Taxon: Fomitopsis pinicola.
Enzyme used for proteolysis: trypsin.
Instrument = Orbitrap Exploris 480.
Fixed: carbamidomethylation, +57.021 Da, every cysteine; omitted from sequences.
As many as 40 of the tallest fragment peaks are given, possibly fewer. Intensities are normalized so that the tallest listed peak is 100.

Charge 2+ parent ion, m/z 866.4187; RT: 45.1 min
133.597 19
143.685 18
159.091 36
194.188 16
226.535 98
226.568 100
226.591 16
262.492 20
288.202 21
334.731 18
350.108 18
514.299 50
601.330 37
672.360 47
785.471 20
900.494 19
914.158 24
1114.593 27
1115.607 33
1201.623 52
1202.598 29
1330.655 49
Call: WSQESSQNIASPELR (confidence 0.99)
Modified residues: none
Theoretical neutral mass: 1730.8224 Da
Bond coverage: 7 of 14
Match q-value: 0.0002
Protein match: ARM repeat-containing protein (FOMPIDRAFT_148769, S8FBW6)
Position in protein: 1411-1425
Residues whose order the peaks leave open: W1-Q3, S6-I9, P12-E13, L14-R15
Interpreted peaks: 288.20 y2, 514.30 y4, 601.33 y5, 672.36 y6, 1114.59 y10, 1201.62 y11, 1330.66 y12, 159.09 imm. W